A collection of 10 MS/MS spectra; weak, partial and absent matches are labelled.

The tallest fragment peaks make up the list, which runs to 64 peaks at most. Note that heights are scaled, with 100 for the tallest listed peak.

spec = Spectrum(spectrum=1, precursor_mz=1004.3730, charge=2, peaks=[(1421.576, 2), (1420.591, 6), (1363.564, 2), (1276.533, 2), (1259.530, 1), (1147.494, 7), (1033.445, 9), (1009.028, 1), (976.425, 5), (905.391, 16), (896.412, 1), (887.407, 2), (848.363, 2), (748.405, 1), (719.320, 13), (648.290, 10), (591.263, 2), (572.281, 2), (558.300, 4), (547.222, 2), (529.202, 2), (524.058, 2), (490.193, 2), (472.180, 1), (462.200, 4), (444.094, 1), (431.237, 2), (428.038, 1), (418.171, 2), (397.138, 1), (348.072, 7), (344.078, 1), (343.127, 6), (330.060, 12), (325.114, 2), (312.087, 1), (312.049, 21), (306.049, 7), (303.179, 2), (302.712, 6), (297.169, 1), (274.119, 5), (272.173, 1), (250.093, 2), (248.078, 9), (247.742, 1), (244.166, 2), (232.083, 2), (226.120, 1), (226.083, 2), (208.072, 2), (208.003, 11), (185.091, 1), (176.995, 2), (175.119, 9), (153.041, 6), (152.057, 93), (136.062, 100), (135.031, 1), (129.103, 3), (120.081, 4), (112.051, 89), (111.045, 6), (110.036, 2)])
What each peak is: 175.12: y1; 303.18: y2; 431.24: y3; 591.26: y4; 648.29: y5; 719.32: y6; 848.36: y7; 905.39: y8; 976.43: y9; 1033.45: y10; 1147.49: y11; 1276.53: y12; 1363.56: y13; 1420.59: y14; 343.13: b4-H3PO4; 490.19: b5-H3PO4; 547.22: b6-H3PO4; 120.08: Imm-F
Assignment: T[Phospho]DSGFGSENGAGEAGC[Carbamidomethyl]QQR
Estimated confidence: toss-up
Runners-up: TDS[Phospho]GFGSENGAGEAGC[Carbamidomethyl]QQR (toss-up)
The site of the modification is ambiguous.
Protein: Heavy metal tolerance protein (NCU00010, Q7RY95)
Species: Neurospora crassa

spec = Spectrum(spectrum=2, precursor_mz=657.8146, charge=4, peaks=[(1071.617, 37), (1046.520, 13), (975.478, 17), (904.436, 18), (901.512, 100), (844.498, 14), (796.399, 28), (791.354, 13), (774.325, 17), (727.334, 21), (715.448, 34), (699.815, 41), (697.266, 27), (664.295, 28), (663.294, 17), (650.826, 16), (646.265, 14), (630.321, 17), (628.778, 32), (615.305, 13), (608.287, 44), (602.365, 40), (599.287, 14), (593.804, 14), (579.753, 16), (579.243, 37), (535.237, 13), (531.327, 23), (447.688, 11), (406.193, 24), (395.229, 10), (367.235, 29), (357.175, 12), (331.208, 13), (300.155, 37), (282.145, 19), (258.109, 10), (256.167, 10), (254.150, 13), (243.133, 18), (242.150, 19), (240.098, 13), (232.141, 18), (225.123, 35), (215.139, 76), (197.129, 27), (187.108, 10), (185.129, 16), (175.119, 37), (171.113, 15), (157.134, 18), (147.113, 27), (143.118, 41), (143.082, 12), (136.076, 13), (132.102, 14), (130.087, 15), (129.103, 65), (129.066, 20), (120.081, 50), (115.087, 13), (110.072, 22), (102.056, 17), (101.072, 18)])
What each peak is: 147.11: y1; 406.19: y4; 535.24: y5; 663.29: y6; 791.35: y7; 904.44: y8; 975.48: y9; 1046.52: y10; 579.24: b10++; 628.78: b11++; 664.30: b12++; 699.82: b13++; 129.10: y1-H2O; 130.09: y1-NH3; 646.27: y6-NH3; 774.33: y7-NH3; 615.31: b12-H3PO4++; 650.83: b13-H3PO4++; 242.15: int VAA; 256.17: int AAL; 101.07: Imm-Q; 102.06: Imm-E
Assignment: RKS[Phospho]M[Oxidation]TNTGANVAALAAALQQESGDK
Estimated confidence: toss-up
Runners-up: RKSM[Oxidation]TNT[Phospho]GANVAALAAALQQESGDK (long shot); RKSM[Oxidation]T[Phospho]NTGANVAALAAALQQESGDK (long shot)
The site of the modification is ambiguous.
Protein: C2H2-type domain-containing protein (NCU00073, Q7RX77)
Species: Neurospora crassa

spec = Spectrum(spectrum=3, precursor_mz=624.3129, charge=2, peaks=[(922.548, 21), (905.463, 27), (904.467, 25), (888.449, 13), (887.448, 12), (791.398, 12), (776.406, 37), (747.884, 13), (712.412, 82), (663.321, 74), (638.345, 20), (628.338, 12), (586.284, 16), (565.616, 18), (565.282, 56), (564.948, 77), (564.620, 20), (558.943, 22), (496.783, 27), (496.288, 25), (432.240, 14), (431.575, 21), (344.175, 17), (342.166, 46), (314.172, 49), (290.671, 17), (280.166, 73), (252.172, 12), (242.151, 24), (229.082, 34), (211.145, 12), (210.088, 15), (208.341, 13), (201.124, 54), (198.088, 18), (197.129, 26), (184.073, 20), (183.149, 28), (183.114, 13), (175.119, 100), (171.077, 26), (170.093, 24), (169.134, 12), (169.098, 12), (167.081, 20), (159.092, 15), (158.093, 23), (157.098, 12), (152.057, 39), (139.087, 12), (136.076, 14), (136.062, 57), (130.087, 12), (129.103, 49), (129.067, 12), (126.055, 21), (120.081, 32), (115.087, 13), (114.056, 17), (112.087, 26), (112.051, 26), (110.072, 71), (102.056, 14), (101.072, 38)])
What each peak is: 175.12: y1; 712.41: y6; 922.55: y8; 158.09: y1-NH3; 496.29: y9-H3PO4++; 110.07: Imm-H; 112.09: Imm-R-NH3
Assignment: ASS[Phospho]PLSTLHVR
Estimated confidence: likely
Runners-up: AS[Phospho]SPLSTLHVR (long shot)
The site of the modification is ambiguous.
Protein: Basic proline-rich protein (NCU03270, Q7SEF8)
Species: Neurospora crassa

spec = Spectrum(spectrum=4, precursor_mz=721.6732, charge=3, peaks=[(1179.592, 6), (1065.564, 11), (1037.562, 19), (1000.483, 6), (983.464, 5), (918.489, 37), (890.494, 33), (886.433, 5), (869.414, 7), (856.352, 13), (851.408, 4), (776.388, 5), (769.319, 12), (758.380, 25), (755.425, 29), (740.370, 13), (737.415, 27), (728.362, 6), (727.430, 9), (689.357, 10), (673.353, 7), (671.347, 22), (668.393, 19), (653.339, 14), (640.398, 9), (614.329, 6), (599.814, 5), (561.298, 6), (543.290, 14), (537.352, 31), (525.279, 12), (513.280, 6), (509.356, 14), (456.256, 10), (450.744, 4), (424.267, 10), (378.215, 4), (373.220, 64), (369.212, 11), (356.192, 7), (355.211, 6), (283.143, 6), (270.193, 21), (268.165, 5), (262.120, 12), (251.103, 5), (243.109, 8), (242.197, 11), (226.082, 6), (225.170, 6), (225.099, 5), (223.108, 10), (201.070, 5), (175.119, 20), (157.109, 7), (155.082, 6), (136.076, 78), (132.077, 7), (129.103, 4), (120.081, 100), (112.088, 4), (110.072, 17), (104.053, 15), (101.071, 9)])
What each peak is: 175.12: y1; 373.22: y3; 769.32: y7; 856.35: y8; 270.19: b2; 424.27: b4; 537.35: b5; 668.39: b6; 755.43: b7; 378.22: b7++; 918.49: b8; 1065.56: b9; 1179.59: b10; 157.11: y1-H2O; 355.21: y3-H2O; 356.19: y3-NH3; 456.26: y4-H3PO4; 543.29: y5-H3PO4; 614.33: y6-H3PO4; 671.35: y7-H3PO4; 758.38: y8-H3PO4; 886.43: y9-H3PO4; 1000.48: y10-H3PO4; 737.42: b7-H2O; 369.21: b7-H2O++; 450.74: b8-H2O++; 242.20: a2; 509.36: a5; 640.40: a6; 727.43: a7; 890.49: a8; 1037.56: a9; 155.08: int PG; 223.11: int SY-CO; 243.11: int NQ; 251.10: int SY; 262.12: int FN; 268.17: int LPG; 101.07: Imm-Q; 104.05: Imm-M; 112.09: Imm-R-NH3; 120.08: Imm-F; 136.08: Imm-Y
Assignment: RLPGIMSYFNQSGAST[Phospho]PTR
Estimated confidence: very likely
Runners-up: RLPGIMSYFNQSGAS[Phospho]TPTR (long shot)
The site of the modification is ambiguous.
Molecular formula: C90H144N27O31PS
Protein: non-specific serine/threonine protein kinase (stk-10, V5IQP2)
Species: Neurospora crassa

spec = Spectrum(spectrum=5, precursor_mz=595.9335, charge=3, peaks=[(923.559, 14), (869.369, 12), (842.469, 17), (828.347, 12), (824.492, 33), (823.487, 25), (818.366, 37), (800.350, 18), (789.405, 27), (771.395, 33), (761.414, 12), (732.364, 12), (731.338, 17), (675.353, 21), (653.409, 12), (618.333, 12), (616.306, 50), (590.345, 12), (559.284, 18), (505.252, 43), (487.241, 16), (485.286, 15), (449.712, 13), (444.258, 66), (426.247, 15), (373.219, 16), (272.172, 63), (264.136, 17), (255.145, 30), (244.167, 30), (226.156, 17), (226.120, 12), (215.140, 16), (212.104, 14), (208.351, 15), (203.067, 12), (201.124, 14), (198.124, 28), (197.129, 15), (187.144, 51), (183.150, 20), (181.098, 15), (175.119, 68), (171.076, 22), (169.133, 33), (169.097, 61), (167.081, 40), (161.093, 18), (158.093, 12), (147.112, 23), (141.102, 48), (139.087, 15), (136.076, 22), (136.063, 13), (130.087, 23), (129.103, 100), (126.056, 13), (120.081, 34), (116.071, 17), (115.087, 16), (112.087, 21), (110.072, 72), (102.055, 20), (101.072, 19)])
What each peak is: 175.12: y1; 272.17: y2; 373.22: y3; 444.26: y4; 559.28: y5; 616.31: y6; 731.34: y7; 505.25: b4; 618.33: b5; 675.35: b6; 789.41: b8; 158.09: y1-NH3; 255.15: y2-NH3; 426.25: y4-H2O; 800.35: y8-H3PO4; 487.24: b4-H2O; 771.40: b8-H2O; 590.35: a5; 112.09: Imm-R-NH3; 120.08: Imm-F
Assignment: RFSNLGGGVS[Phospho]DGDATPR
Estimated confidence: likely
Runners-up: RFS[Phospho]NLGGGVSDGDATPR (long shot)
The site of the modification is ambiguous.
Protein: Phospholipase D1 (NCU03955, Q7RZB3)
Species: Neurospora crassa

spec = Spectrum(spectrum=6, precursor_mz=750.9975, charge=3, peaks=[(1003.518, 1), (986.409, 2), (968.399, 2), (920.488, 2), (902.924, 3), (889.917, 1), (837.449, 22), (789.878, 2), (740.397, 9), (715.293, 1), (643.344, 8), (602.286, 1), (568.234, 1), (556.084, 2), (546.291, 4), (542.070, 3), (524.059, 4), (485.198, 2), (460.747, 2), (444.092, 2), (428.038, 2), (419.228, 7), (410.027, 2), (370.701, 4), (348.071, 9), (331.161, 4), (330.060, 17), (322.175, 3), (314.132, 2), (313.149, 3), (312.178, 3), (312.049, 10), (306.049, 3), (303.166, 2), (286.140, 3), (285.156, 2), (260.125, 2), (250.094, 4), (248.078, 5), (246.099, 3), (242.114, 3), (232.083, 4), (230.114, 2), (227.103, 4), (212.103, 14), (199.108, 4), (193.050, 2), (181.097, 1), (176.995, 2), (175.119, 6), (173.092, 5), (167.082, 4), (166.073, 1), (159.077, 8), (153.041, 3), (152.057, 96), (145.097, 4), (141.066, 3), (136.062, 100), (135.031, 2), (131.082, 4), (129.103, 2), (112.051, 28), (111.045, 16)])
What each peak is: 175.12: y1; 312.18: y2; 546.29: y4; 643.34: y5; 322.18: y5++; 740.40: y6; 370.70: y6++; 837.45: y7; 419.23: y7++; 159.08: b2; 230.11: b3; 331.16: b4; 920.49: y8-H3PO4; 460.75: y8-H3PO4++; 141.07: b2-H2O; 212.10: b3-H2O; 313.15: b4-H2O; 131.08: a2; 303.17: a4; 242.11: int SAT-H2O; 260.13: int SAT; 485.20: int PESGN
Assignment: ASATPESGNTESTT[Phospho]PPPPHHR
Estimated confidence: very likely
Molecular formula: C90H140N29O37P
Protein: RNA polymerase II subunit A C-terminal domain phosphatase (NCU09300, V5IL65)
Species: Neurospora crassa

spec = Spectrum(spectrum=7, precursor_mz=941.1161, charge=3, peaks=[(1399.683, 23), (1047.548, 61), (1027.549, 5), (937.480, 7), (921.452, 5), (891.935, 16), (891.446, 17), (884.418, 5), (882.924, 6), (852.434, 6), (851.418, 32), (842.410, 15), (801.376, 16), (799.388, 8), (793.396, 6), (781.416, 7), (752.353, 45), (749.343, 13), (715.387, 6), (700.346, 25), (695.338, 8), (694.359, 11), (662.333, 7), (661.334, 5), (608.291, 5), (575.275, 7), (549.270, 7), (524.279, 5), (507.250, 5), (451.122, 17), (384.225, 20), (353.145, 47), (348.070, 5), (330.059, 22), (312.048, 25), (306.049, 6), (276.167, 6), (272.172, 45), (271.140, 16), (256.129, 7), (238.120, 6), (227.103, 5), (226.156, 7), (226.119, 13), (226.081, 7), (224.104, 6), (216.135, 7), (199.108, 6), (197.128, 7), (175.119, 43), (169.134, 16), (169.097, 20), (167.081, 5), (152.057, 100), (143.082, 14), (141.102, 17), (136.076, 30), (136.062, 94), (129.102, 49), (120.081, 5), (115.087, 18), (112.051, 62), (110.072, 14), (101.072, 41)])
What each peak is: 175.12: y1; 507.25: y5; 608.29: y6; 695.34: y7; 752.35: y8; 851.42: y9; 1047.55: y11; 524.28: y11++; 749.34: y15++; 143.08: b2; 271.14: b3; 1399.68: y15-H3PO4; 700.35: y15-H3PO4++; 793.40: y17-H3PO4++; 781.42: b17-H3PO4++; 115.09: a2; 238.12: int PAS-H2O; 256.13: int PAS; 384.23: int PASK; 451.12: int PAS[Phospho]D; 101.07: Imm-Q
Assignment: AAQPASKPVSNSSVPAS[Phospho]DPVVGSTGTSSR
Estimated confidence: very likely
Molecular formula: C113H190N35O47P
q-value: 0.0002
Protein: Ams2/SPT21 N-terminal domain-containing protein (NCU01461, A3RNI3)
Species: Neurospora crassa

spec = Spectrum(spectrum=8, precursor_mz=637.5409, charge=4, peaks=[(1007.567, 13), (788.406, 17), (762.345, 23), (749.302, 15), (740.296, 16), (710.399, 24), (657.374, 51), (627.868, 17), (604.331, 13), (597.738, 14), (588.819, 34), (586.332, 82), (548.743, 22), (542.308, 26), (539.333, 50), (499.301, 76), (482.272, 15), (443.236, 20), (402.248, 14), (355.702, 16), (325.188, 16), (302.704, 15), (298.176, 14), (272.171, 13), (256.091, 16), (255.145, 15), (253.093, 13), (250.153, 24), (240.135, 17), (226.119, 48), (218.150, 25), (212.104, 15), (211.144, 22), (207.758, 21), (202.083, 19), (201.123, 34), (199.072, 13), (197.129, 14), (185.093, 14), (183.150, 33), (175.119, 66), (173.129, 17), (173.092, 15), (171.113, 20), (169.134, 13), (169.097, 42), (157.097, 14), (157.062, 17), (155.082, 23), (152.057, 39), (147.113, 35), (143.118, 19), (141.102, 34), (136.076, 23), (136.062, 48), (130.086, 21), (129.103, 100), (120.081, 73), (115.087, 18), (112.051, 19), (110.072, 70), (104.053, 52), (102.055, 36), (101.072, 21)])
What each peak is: 175.12: y1; 402.25: y3; 499.30: y4; 250.15: y4++; 586.33: y5; 657.37: y6; 788.41: y7; 548.74: b10++; 482.27: y4-NH3; 256.09: b3-NH3; 597.74: b11-NH3++; 101.07: a1; 325.19: int PQV; 104.05: Imm-M; 110.07: Imm-H; 120.08: Imm-F
Assignment: QGSPHS[Phospho]ATLHDFSSLNMASPQVR
Estimated confidence: long shot
Runners-up: QGS[Phospho]PHSATLHDFSSLNMASPQVR (long shot); QGSPHSAT[Phospho]LHDFSSLNMASPQVR (long shot); QGSPHSATLHDFSS[Phospho]LNMASPQVR (long shot)
The site of the modification is ambiguous.

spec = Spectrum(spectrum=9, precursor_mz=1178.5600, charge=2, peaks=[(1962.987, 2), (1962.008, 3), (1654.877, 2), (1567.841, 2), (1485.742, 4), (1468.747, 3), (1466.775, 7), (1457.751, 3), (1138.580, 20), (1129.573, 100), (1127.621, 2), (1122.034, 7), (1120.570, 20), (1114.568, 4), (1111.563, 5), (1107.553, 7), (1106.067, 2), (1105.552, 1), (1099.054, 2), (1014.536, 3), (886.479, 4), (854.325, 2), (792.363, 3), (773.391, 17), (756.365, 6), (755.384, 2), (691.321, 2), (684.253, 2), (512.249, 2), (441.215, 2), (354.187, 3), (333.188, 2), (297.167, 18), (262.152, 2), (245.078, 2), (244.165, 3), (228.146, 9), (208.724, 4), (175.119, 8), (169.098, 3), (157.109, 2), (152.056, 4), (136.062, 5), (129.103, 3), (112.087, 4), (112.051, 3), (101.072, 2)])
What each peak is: 175.12: y1; 262.15: y2; 333.19: y3; 773.39: y7; 886.48: y8; 1014.54: y9; 1127.62: y10; 1466.78: y13; 1567.84: y14; 1654.88: y15; 228.15: b2; 792.36: b14++; 157.11: y1-H2O; 755.38: y7-H2O; 756.37: y7-NH3; 297.17: b3-H3PO4; 354.19: b4-H3PO4; 441.22: b5-H3PO4; 684.25: b6-H2O; 691.32: b7-H3PO4; 1485.74: b14-H3PO4; 1129.57: prec-H3PO4++; 512.25: int PSQQA; 101.07: Imm-Q; 112.09: Imm-R-NH3
Assignment: RAS[Phospho]GSYSTPQNIQIPSQQASR
Estimated confidence: very likely
Molecular formula: C94H155N32O37P
Protein: Oxysterol binding protein 1 (NCU00579, V5IQK7)
Species: Neurospora crassa

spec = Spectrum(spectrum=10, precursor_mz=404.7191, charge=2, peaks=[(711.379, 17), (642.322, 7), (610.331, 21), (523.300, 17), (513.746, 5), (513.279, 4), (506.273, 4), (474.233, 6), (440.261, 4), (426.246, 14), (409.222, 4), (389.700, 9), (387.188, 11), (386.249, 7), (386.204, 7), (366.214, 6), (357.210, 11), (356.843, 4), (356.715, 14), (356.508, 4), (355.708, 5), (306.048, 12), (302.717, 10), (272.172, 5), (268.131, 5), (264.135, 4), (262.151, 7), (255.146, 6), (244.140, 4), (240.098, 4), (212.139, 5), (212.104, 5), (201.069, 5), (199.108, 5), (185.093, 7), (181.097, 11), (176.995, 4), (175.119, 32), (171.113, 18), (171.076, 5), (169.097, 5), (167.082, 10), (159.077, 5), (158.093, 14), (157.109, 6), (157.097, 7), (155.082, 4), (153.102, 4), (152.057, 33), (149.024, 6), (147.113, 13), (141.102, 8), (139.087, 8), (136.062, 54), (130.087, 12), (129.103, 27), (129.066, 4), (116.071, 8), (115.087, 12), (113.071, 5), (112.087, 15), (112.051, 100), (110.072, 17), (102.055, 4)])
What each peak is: 175.12: y1; 272.17: y2; 711.38: y7; 185.09: b2; 157.11: y1-H2O; 158.09: y1-NH3; 255.15: y2-NH3; 167.08: b2-H2O; 264.14: b3-H2O; 157.10: a2; 112.09: Imm-R-NH3
Assignment: PSPPSAPR
Estimated confidence: toss-up

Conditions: Sample origin: Neurospora crassa. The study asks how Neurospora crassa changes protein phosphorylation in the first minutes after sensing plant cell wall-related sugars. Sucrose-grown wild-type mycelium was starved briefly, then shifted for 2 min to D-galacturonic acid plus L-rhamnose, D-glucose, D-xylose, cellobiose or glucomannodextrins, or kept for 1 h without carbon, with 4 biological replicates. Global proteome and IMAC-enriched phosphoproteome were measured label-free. enzyme=trypsin. Run on Q Exactive.